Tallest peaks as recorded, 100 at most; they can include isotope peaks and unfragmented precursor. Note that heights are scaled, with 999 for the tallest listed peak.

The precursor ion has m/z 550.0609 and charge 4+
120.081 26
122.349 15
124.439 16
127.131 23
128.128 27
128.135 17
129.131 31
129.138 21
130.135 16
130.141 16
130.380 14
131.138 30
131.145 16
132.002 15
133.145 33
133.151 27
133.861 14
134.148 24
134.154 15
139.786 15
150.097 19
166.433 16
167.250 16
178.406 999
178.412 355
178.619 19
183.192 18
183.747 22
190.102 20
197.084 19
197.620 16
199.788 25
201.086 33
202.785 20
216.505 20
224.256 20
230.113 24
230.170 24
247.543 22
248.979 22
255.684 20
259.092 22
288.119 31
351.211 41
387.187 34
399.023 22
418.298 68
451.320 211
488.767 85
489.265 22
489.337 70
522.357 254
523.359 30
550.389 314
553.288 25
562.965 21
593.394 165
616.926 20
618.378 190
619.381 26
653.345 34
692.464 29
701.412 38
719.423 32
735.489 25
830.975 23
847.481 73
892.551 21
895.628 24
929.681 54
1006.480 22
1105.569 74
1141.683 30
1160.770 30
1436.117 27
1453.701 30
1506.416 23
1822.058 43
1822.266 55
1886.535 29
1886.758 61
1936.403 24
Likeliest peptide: [+304.2071]-LAETQEEISAEVAAK[+304.2071]
Confidence: very high, 99%
Intensity explained: 36% | Cleavages seen: 11 of 14 | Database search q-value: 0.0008 | Stretches of unproven order: I8-S9, A10-E11
Matched peaks:
mz,ion
127.131,tag reporter
128.128,tag reporter
128.135,tag reporter
129.131,tag reporter
129.138,tag reporter
130.135,tag reporter
130.141,tag reporter
131.138,tag reporter
131.145,tag reporter
133.145,tag reporter
133.151,tag reporter
134.148,tag reporter
134.154,tag reporter
288.119,int SAE
387.187,int SAEV
418.298,b1
451.320,y1
489.337,b2
522.357,y2
523.359,y2 M+1
593.394,y3
618.378,b3
619.381,b3 M+1
692.464,y4
701.412,b4-18
719.423,b4
847.481,b5
892.551,y6
1105.569,b7

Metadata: This one is from Homo sapiens. Conditions of this sample: strain: HCT116; material: cell lysate; extract: soluble fraction after 48-58 °C heat gradient; multiplexed treatments: water control, O-acetyl-ADP-ribose, ADP-ribose, nicotinamide, NAD, AMP (1 mM each). Proteolytic enzyme: trypsin. The mass spectrometer used was Orbitrap Fusion Lumos, with HCD as the fragmentation method.